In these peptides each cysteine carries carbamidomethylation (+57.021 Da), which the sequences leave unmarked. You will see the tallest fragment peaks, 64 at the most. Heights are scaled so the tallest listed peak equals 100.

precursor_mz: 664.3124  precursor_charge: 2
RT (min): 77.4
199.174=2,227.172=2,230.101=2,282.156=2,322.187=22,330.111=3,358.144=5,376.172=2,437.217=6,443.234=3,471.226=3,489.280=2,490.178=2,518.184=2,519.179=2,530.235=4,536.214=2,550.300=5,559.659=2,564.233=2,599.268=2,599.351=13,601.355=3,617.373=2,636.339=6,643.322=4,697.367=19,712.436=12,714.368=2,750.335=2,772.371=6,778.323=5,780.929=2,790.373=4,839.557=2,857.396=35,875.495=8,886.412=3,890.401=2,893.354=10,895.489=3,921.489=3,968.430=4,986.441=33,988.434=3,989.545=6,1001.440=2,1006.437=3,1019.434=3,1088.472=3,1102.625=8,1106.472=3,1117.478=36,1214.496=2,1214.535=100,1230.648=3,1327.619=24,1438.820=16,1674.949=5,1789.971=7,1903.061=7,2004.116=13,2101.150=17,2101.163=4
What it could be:
1. IPMECFLDFR (confidence 99%)
Chemical formula: C60H90N14O16S2
Theoretical neutral mass: 1326.6101 Da
Intensity explained: 59%
Bonds covered: 8 of 9
Residues the ladder does not order: F9-R10
Assignments: y2+ (322.19); y3+ (437.22); y4+ (550.30); y5+ (697.37); y6+ (857.40); y7+ (986.44); y8+ (1117.48); y9+ (1214.54); b4+ (471.23); b6+ (778.32); b8+ (1006.44); y7-H2O+ (968.43); b8-H2O+ (988.43); a4+ (443.23); a6+ (750.34); parent+ (1327.62); internal PME (358.14); internal CFLD (536.21)

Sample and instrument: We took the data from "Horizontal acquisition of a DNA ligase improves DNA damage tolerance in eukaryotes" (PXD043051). The sample was sourced from Adineta vaga. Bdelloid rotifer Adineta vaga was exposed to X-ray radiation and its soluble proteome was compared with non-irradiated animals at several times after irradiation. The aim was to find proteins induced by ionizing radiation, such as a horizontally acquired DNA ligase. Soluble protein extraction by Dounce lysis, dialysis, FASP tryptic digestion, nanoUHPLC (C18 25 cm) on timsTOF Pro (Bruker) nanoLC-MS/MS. Conditions of this sample: material: whole animal soluble protein extract. The digestion used trypsin. The instrument was timsTOF Pro.